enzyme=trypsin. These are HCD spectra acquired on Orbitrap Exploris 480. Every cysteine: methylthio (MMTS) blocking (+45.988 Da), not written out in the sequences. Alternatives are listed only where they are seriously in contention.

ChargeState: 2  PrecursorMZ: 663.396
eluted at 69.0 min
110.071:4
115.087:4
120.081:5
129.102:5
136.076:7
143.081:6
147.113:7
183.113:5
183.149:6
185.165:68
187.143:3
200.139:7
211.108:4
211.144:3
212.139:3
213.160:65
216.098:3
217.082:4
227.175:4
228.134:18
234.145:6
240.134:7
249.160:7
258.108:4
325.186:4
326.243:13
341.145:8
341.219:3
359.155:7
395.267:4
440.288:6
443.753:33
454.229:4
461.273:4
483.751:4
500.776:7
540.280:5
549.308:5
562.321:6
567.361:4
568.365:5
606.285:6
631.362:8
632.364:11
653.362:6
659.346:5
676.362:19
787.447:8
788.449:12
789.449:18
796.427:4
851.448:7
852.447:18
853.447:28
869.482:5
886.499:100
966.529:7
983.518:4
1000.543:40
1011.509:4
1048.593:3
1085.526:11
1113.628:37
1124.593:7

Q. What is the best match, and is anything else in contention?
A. {"VILNPINTNLSK": "almost certain"}

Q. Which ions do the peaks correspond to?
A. 129.102 -> y_1-H2O | 147.113 -> y_1 | 183.149 -> int. PI-CO | 185.165 -> a_2 | 200.139 -> int. LN-CO | 211.144 -> int. PI | 213.160 -> b_2 | 216.098 -> int. NT | 227.175 -> int. IL | 228.134 -> int. LN | 234.145 -> y_2 | 325.186 -> int. LNP | 326.243 -> b_3 | 341.219 -> int. ILN | 440.288 -> b_4 | 443.753 -> y_8(2+) | 461.273 -> y_4 | 500.776 -> y_9(2+) | 540.280 -> int. PINTN | 562.321 -> y_5 | 653.362 -> int. PINTNL | 676.362 -> y_6 | 789.449 -> y_7 | 869.482 -> y_8-NH3 | 886.499 -> y_8 | 983.518 -> y_9-NH3 | 1000.543 -> y_9 | 1113.628 -> y_10
Apparently also in the isolation window: AADTIGYPVM[Oxidation]IR/2 at m/z 661.84, with 143.081 -> b_2 | 258.108 -> b_3 | 359.155 -> b_4 | 631.362 -> y_5 | 851.448 -> y_7